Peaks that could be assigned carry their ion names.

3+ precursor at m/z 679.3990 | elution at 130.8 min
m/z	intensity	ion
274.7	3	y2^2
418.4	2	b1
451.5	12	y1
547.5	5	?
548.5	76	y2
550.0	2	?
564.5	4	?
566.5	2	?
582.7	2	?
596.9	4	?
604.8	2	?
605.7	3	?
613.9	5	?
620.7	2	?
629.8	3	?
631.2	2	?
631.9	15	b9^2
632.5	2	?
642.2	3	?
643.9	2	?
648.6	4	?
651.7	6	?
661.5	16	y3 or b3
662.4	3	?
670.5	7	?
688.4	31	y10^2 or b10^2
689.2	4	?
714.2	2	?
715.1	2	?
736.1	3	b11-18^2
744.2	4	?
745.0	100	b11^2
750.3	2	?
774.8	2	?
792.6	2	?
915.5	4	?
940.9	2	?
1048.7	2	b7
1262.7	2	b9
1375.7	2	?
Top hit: (tmtpro)-LGWGSGWDVLIPK(tmtpro)
Chance of being right: 0.99
PTMs: a TMTpro tag on the N-terminus and a TMTpro tag on K13
Formula: C85[13C]14H152N18[15N]4O23
Share of listed intensity explained: 75%
Bond coverage: 5 of 12
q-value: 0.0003
Protein match: Processing of 1, ribonuclease P/MRP family, (S. cerevisiae) (Pop1, Q8K205)
Taxon: Mus musculus

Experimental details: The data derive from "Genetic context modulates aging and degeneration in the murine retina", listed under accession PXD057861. The material is from Mus musculus. Digestion: trypsin. Fragmentation: CID; instrument: Orbitrap Eclipse. Fragment m/z values are accurate only to about 0.5.